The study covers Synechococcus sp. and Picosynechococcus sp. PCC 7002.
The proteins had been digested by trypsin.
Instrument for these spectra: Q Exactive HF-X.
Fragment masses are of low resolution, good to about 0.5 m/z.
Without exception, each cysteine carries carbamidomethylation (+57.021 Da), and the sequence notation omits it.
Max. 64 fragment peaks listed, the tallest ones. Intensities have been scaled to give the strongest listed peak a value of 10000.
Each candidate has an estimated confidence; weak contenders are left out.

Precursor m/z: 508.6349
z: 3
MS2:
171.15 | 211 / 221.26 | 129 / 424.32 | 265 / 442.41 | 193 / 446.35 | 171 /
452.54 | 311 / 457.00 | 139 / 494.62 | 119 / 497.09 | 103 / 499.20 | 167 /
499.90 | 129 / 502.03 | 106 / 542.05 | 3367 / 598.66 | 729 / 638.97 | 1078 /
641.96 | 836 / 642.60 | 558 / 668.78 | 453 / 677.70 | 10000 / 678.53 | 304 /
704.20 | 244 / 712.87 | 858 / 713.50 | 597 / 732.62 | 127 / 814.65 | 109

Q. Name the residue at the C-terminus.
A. R = arginine.

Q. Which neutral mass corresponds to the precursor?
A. Neutral mass: 1522.883 Da; formula: (m/z − 1.00728) × 3.

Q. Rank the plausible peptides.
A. VAASIGLPEEIIRR
Probability: 99%

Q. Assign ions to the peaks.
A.
b2+: 171.15
b5-H2O+: 424.32
y9++: 542.05
y10++: 598.66
y11++: 641.96
y12++: 677.70
y13++: 712.87

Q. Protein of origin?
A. GMP synthase [glutamine-hydrolyzing] (guaA, B1XLR5, Picosynechococcus sp.), residues 402 to 415.